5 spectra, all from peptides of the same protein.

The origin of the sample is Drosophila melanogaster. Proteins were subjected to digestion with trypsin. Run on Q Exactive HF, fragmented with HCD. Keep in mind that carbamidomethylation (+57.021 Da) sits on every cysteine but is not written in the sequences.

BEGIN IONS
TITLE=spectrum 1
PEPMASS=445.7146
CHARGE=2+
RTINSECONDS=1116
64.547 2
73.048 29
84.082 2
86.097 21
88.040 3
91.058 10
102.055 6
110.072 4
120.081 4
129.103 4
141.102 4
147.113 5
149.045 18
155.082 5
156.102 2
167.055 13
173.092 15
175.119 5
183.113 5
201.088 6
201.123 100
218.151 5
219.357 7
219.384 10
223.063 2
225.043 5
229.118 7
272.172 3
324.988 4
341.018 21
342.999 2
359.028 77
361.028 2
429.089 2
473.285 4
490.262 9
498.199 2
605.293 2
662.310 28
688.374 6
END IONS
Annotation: 147.113: y1, 218.151: y2, 490.262: y5, 605.293: y6, 662.310: y7, 229.118: b2, 129.103: y1-18, 88.040: a1, 201.123: a2, 84.082: imm(K-17), 86.097: imm(L/I)
Top candidate: DLGDNGTAK, confident, 99%

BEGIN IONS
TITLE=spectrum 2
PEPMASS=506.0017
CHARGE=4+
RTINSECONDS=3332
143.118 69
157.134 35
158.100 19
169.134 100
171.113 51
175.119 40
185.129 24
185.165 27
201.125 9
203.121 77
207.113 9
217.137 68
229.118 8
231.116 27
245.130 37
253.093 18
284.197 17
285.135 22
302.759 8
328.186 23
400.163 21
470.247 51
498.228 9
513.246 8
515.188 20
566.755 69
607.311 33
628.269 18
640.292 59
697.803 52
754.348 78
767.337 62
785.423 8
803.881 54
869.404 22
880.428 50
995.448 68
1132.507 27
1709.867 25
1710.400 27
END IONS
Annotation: 175.119: y1, 470.247: y4, 607.311: y5, 767.337: y6, 880.428: y7, 995.448: y8, 498.228: y8^2, 1132.507: y9, 566.755: y9^2, 640.292: y10^2, 697.803: y11^2, 754.348: y12^2, 803.881: y13^2, 869.404: y14^2, 171.113: b2, 284.197: b3, 143.118: a2, 157.134: internal AL-28, 185.129: internal AL, 201.125: internal ID-28, 203.121: internal MV-28, 217.137: internal LM-28, 229.118: internal ID, 231.116: internal MV, 245.130: internal LM, 253.093: internal HD, 285.135: internal FH, 328.186: internal VID, 400.163: internal DFH, 513.246: internal IDFH, 515.188: internal DFHD
Top candidate: VALMVIDFHDICHGTHR, confident, 99%

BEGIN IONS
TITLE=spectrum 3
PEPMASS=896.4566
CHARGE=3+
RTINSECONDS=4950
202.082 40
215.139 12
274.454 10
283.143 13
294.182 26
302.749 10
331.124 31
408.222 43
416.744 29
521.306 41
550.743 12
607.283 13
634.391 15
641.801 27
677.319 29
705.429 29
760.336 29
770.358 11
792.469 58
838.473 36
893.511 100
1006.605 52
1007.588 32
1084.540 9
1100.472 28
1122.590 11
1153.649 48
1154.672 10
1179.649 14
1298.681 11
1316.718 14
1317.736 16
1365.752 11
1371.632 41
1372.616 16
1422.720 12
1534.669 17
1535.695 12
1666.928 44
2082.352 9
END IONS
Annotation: 294.182: y2, 408.222: y3, 521.306: y4, 634.391: y5, 705.429: y6, 792.469: y7, 893.511: y8, 1006.605: y9, 1153.649: y10, 1316.718: y11, 1122.590: y19^2, 202.082: b2, 331.124: b3, 760.336: b6, 1100.472: b9, 550.743: b9^2, 607.283: b10^2, 1371.632: b12, 1534.669: b13, 641.801: b11-18^2, 677.319: b12-18^2, 215.139: internal LT
Top candidate: NSEICRPQDLSAYFLTSALLNFK, confident, 99%

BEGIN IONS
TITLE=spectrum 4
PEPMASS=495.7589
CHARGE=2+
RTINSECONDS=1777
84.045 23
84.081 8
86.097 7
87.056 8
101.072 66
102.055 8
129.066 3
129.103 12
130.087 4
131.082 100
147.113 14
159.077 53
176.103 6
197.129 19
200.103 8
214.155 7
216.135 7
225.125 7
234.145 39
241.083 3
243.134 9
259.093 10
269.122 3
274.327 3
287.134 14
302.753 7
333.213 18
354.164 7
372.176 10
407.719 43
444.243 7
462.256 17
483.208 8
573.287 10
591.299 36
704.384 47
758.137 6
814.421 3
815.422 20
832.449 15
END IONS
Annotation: 147.113: y1, 234.145: y2, 333.213: y3, 462.256: y4, 591.299: y5, 704.384: y6, 832.449: y7, 159.077: b2, 287.134: b3, 129.103: y1-18, 130.087: y1-17, 216.135: y2-18, 444.243: y4-18, 573.287: y5-18, 815.422: y7-17, 407.719: y7-18^2, 269.122: b3-18, 131.082: a2, 200.103: internal AQ, 225.125: internal LE-18, 241.083: internal EE-18, 243.134: internal LE, 259.093: internal EE, 354.164: internal LEE-18, 372.176: internal LEE, 84.045: imm(E-18), 84.081: imm(K-17), 86.097: imm(L/I), 101.072: imm(Q), 102.055: imm(E)
Top candidate: SAQLEEVSK, confident, 99%

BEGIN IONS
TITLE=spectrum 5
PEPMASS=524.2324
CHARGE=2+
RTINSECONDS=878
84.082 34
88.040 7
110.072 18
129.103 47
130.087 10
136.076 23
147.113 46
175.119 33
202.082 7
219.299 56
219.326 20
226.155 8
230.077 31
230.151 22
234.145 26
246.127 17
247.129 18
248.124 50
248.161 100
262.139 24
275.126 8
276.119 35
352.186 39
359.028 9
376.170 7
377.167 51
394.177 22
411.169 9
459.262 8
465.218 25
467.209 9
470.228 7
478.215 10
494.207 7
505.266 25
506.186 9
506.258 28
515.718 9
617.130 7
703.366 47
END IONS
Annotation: 147.113: y1, 234.145: y2, 478.215: y4, 703.366: y6, 352.186: y6^2, 467.209: y8^2, 230.077: b2, 129.103: y1-18, 130.087: y1-17, 202.082: a2, 515.718: prec-17^2, 470.228: internal PKDE, 84.082: imm(K-17), 88.040: imm(D)
Top candidate: NDDPKDESK, confident, 99%

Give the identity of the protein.
GH07286p (Dmel\CG13850, Q9VD14).

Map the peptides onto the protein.
NDDPKDESK (72-80), DLGDNGTAK (163-171), NSEICRPQDLSAYFLTSALLNFK (309-331), SAQLEEVSK (332-340), VALMVIDFHDICHGTHR (496-512).

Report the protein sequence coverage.
67 out of 564 residues (12%).